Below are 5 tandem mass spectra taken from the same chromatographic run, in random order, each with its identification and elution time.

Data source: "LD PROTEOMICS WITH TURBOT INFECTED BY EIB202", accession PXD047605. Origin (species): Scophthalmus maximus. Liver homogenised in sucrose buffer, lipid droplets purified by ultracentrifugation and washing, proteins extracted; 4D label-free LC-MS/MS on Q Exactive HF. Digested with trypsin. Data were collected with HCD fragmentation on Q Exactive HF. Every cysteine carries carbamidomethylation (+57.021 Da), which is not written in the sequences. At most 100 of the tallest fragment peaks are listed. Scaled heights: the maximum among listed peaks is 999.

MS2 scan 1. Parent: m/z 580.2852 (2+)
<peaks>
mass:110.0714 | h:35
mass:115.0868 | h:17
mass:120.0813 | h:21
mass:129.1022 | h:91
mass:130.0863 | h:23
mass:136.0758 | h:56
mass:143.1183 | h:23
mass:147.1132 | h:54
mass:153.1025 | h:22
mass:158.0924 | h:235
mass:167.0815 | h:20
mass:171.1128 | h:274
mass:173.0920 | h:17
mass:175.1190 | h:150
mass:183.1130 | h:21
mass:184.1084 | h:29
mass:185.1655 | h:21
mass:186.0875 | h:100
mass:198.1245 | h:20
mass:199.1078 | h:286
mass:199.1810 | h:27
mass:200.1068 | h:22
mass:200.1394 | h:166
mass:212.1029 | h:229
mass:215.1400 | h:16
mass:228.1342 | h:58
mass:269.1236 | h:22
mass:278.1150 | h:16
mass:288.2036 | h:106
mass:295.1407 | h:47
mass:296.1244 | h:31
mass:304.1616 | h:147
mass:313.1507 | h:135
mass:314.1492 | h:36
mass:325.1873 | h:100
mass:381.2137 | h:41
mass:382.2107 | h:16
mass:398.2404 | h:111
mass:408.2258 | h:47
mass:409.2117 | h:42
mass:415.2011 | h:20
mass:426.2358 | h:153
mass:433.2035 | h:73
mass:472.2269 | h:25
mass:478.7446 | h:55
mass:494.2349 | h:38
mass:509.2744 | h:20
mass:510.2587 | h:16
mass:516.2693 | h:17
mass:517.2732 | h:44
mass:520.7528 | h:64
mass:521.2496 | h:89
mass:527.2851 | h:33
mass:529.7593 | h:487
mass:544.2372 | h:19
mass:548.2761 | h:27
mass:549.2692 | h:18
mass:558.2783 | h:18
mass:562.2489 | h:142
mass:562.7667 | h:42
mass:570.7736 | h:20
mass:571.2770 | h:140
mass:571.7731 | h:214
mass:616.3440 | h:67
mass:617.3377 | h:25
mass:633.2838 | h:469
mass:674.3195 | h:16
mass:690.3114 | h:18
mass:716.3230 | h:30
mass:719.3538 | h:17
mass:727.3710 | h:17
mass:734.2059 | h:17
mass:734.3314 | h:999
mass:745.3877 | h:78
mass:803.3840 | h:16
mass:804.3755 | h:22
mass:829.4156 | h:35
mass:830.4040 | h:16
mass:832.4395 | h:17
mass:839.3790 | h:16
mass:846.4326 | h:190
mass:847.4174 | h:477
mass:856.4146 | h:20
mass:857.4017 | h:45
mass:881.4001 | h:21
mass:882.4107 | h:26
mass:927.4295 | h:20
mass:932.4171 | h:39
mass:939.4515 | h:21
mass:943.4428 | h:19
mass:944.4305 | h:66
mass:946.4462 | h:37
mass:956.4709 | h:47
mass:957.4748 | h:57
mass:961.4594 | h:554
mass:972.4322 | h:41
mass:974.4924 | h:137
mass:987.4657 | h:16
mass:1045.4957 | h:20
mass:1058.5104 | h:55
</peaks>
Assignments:
m/z 734.33: y6
m/z 961.46: y8
m/z 529.76: y9++
m/z 847.42: y7
m/z 633.28: y5
m/z 199.11: b2
m/z 171.11: a2
m/z 158.09: y1-NH3
m/z 212.10: PN internal
m/z 571.77: precursor-NH3++
m/z 200.14: NL-CO internal
m/z 426.24: b4
m/z 175.12: y1
m/z 304.16: y2
m/z 562.25: y4
m/z 571.28: precursor-H2O++
m/z 313.15: b3
m/z 398.24: a4
m/z 325.19: PNL internal
m/z 521.25: y9-NH3++
m/z 433.20: y3
m/z 944.43: y8-NH3
m/z 520.75: y9-H2O++
m/z 228.13: NL internal
m/z 1058.51: y9
m/z 408.23: b4-H2O
m/z 295.14: b3-H2O
m/z 409.21: b4-NH3
m/z 527.29: b5
m/z 296.12: b3-NH3
m/z 716.32: y6-H2O
m/z 184.11: PN-CO internal
m/z 472.23: y8-H2O++
m/z 509.27: b5-H2O
m/z 544.24: y4-H2O
m/z 943.44: y8-H2O
m/z 173.09: TA internal
m/z 510.26: b5-NH3
m/z 839.38: b8-NH3
m/z 215.14: LT internal
Possible identities:
1. TPNLTAEEER, probability 99%
Retention time: 10.0 min

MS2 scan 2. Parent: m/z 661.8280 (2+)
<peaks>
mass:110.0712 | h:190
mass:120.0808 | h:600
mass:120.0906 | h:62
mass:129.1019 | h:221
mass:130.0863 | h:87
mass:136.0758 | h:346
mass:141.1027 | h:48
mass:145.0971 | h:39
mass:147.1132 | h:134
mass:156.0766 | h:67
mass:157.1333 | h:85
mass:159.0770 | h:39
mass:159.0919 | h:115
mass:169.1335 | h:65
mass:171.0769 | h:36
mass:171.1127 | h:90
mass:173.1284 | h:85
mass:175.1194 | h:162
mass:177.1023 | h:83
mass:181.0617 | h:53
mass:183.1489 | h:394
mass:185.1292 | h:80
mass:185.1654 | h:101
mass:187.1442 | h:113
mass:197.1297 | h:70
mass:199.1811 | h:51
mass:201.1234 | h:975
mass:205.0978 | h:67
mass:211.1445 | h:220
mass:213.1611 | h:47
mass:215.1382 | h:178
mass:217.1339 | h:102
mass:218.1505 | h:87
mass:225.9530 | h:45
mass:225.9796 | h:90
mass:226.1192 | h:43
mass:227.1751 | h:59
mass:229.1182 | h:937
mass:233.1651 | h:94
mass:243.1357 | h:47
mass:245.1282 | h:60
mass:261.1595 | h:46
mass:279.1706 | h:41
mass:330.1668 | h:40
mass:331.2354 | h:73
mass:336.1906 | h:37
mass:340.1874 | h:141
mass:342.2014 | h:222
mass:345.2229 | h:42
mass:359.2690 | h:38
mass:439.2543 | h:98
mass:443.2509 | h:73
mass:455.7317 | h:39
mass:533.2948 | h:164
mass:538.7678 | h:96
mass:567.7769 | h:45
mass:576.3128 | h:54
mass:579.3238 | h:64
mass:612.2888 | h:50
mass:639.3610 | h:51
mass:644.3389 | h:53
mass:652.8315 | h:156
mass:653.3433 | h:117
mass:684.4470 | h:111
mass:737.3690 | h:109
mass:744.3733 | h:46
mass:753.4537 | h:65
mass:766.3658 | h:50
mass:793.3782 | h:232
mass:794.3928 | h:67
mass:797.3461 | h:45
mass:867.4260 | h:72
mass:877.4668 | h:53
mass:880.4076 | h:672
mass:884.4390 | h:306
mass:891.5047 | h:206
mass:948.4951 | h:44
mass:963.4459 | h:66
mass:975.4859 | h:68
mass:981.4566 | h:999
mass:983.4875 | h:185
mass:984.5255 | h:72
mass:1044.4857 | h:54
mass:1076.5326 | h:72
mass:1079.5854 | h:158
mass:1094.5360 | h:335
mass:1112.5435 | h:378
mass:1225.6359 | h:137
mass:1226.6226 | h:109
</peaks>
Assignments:
m/z 981.46: y9
m/z 201.12: a2
m/z 229.12: b2
m/z 880.41: y8
m/z 1094.54: y10
m/z 793.38: y7
m/z 342.20: b3
m/z 129.10: y1-H2O
m/z 215.14: LT internal
m/z 533.29: y5
m/z 652.83: precursor-H2O++
m/z 147.11: y1
m/z 187.14: LT-CO internal
m/z 538.77: y10-H2O++
m/z 218.15: y2
m/z 130.09: y1-NH3
m/z 157.13: LA-CO internal
m/z 185.13: LA internal
m/z 331.24: y3
m/z 443.25: b4
m/z 1076.53: y10-H2O
m/z 197.13: LT-H2O internal
m/z 963.45: y9-H2O
m/z 227.18: LL internal
m/z 199.18: LL-CO internal
Possible identities:
1. DLLTSMESDLAK, probability 99%
Retention time: 63.3 min

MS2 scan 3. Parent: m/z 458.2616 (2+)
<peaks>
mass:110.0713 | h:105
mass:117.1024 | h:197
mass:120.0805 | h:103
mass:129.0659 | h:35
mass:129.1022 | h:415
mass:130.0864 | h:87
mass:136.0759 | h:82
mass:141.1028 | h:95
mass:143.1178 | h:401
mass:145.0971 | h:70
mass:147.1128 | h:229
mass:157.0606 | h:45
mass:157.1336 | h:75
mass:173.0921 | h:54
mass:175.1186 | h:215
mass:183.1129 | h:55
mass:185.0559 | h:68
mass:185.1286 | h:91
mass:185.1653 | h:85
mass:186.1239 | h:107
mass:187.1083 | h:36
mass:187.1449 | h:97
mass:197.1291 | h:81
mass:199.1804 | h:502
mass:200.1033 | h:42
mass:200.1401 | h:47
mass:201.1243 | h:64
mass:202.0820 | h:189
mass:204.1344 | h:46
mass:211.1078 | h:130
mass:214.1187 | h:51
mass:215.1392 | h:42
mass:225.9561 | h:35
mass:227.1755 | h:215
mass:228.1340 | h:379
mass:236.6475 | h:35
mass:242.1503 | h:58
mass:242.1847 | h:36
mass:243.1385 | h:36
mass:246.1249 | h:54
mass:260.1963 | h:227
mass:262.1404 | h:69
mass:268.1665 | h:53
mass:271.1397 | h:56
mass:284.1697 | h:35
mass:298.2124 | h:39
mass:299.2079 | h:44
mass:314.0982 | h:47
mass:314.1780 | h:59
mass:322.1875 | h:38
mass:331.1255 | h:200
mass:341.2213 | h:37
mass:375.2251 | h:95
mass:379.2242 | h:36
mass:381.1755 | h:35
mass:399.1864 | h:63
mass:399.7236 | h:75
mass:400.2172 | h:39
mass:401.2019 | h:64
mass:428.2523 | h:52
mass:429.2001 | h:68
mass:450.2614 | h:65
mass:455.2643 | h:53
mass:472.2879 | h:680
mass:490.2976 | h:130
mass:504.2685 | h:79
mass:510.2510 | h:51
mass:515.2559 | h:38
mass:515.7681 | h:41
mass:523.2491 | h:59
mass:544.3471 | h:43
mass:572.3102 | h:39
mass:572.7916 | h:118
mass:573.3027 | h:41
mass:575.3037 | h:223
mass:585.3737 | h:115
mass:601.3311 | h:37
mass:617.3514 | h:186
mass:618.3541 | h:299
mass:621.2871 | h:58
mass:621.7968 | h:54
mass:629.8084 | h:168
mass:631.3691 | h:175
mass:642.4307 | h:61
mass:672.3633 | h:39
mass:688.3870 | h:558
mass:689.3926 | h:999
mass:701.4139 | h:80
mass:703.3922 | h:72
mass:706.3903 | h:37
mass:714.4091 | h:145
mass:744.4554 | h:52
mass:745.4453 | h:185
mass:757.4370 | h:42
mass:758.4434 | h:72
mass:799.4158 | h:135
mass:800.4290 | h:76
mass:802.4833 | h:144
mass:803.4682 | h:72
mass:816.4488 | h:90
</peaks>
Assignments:
m/z 688.39: y6
m/z 129.10: y1-H2O
m/z 228.13: b2
m/z 147.11: y1
m/z 260.20: y2
m/z 575.30: y5
m/z 799.42: y7-NH3
m/z 211.11: b2-NH3
m/z 375.23: y3
m/z 816.45: y7
m/z 130.09: y1-NH3
m/z 504.27: y4
m/z 399.72: y7-H2O++
m/z 429.20: LAED internal
m/z 200.14: a2
m/z 400.22: y7-NH3++
m/z 341.22: b3
m/z 242.18: y2-H2O
Possible identities:
1. VQLAEDLK, probability 99%
Likely also present: LLAQTTLR, charge 2, m/z 458.28; its peaks: y1 175.12, b2 227.18, b3 298.21, y4 490.30, y5 618.35, y6 689.39, y7 802.48
Retention time: 19.0 min

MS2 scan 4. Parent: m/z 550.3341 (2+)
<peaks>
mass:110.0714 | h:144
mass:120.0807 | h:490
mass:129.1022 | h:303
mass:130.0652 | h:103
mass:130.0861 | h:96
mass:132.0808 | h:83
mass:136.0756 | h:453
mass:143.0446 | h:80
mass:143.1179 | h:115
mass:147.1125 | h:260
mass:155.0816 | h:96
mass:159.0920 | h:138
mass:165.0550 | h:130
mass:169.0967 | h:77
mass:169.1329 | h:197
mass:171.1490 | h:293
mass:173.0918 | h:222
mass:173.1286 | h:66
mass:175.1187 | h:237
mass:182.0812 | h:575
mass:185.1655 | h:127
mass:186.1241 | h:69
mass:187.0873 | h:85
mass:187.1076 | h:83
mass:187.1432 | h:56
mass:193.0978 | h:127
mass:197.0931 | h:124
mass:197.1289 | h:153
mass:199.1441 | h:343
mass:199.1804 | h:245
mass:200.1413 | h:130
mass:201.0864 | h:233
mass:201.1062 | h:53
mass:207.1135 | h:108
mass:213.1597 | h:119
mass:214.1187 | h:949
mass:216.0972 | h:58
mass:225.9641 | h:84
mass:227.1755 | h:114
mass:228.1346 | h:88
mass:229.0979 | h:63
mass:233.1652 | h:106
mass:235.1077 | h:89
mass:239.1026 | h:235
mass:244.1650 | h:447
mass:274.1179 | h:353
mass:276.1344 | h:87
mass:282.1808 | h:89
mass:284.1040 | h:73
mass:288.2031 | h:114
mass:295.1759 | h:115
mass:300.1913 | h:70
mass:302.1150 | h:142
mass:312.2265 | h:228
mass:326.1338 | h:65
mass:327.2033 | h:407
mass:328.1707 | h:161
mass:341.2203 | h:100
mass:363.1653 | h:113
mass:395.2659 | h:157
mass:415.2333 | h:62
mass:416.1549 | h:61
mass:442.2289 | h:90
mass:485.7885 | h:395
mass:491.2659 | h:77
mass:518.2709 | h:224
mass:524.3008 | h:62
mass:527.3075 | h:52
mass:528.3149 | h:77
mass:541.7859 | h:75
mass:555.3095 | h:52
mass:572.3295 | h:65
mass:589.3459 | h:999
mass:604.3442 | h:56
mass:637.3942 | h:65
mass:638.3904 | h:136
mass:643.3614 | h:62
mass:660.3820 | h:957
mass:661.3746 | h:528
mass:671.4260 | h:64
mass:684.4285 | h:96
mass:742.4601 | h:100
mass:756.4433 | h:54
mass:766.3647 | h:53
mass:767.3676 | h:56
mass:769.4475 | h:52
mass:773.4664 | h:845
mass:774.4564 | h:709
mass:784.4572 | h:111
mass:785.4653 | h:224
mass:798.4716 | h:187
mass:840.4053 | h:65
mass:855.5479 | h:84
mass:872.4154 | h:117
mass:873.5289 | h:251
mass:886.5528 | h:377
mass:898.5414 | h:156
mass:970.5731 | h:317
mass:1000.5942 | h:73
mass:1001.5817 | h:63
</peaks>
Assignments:
m/z 589.35: y5
m/z 660.38: y6
m/z 214.12: b2
m/z 773.47: y7
m/z 120.08: imm F
m/z 327.20: b3
m/z 886.55: y8
m/z 175.12: y1
m/z 395.27: LLAP internal
m/z 197.09: b2-NH3
m/z 295.18: y5++
m/z 288.20: y2
m/z 341.22: NLL internal
m/z 282.18: LAP internal
m/z 1000.59: y9
m/z 186.12: a2
m/z 643.36: y6-NH3
m/z 415.23: PGFI internal
m/z 756.44: y7-NH3
Possible identities:
1. VNLLAPGFIR, probability 99%
Likely also present: MPVLGLGTWK, charge 2, m/z 551.31; its peaks: y1 147.11, b3 328.17, y5 604.34, y7 774.46, y9 970.57
Retention time: 57.1 min

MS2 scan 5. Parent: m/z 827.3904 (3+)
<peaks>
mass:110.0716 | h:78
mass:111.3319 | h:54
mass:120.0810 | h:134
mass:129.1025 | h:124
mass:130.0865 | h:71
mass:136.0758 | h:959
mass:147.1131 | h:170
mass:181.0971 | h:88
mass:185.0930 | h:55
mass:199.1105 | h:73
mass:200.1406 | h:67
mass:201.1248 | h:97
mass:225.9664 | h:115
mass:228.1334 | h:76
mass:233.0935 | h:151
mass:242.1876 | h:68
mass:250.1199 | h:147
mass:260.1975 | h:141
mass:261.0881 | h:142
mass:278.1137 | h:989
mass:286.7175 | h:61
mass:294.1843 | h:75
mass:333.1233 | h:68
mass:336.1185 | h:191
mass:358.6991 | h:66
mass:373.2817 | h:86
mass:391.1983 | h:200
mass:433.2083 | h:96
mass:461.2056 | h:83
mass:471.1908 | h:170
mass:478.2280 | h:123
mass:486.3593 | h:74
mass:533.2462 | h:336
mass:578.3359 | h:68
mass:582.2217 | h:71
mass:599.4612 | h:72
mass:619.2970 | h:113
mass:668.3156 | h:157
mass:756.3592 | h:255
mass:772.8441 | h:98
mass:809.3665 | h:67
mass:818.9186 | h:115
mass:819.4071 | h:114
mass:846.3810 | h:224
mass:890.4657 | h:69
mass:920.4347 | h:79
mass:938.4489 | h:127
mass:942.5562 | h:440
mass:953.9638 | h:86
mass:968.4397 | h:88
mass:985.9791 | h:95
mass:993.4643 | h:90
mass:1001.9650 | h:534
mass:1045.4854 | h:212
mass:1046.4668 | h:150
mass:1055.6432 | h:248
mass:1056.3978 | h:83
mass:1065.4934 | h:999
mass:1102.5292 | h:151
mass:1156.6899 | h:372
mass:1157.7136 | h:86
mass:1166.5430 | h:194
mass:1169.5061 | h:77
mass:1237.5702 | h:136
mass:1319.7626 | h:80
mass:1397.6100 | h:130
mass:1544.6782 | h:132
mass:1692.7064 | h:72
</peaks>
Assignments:
m/z 1065.49: y9
m/z 278.11: b2
m/z 136.08: imm Y
m/z 1001.97: y17++
m/z 533.25: y9++
m/z 756.36: y6
m/z 846.38: y14++
m/z 1045.49: y18++
m/z 391.20: b3
m/z 1166.54: y10
m/z 250.12: a2
m/z 261.09: b2-NH3
m/z 1237.57: y11
m/z 120.08: imm F
m/z 1544.68: y13
m/z 1397.61: y12
m/z 478.23: b4
m/z 619.30: y5
m/z 772.84: y13++
m/z 201.12: LS internal
m/z 993.46: y17-NH3++
m/z 968.44: y8
m/z 461.21: b4-NH3
m/z 110.07: imm H
m/z 228.13: NL internal
m/z 333.12: CAT internal
m/z 200.14: NL-CO internal
m/z 185.09: SP internal
Possible identities:
1. YNLSPTIFFCATPPDHGNLCR, probability 99%
Retention time: 61.6 min